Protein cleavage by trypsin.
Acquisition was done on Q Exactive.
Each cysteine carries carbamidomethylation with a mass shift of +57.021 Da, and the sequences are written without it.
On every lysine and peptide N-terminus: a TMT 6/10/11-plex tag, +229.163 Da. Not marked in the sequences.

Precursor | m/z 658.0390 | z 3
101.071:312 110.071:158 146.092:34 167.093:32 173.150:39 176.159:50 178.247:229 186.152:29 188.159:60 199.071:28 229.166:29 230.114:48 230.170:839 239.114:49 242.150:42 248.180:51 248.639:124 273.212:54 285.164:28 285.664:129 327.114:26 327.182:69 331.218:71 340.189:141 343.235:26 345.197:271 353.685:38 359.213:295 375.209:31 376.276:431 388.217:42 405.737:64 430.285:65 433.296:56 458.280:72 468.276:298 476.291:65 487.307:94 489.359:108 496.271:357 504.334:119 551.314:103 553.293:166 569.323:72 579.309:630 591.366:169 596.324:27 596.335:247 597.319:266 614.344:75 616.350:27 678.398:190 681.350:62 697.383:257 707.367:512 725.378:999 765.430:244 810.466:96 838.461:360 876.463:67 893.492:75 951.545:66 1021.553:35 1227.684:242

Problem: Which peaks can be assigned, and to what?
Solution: b(4) (725.378), intact tag (230.170), b(3)-H2O (579.309), b(4)-H2O (707.367), y(1) (376.276), b(5) (838.461), b(2) (496.271), imm. Q (101.071), a(2) (468.276), b(1) (359.213), b(3) (597.319), a(4) (697.383), y(5) (765.430), y(4) (678.398), y(3) (591.366), imm. H (110.071), b(2)++ (248.639), y(2) (504.334), a(5) (810.466), y(2)-NH3 (487.307), y(6) (893.492), a(3) (569.323), a(1) (331.218), y(6)-NH3 (876.463), b(6) (951.545), internal HT (239.114), internal TQ (230.114), internal QL (242.150), y(7) (1021.553)

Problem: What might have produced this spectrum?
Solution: EHTQLLQQSSSQK
Confidence: fairly high, 90%

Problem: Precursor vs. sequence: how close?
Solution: Theoretical m/z = 658.0336, thus error = +8.1 ppm.

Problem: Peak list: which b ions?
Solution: b1, b2, b3, b4, b5 and b6.

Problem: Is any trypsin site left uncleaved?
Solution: Count: 0.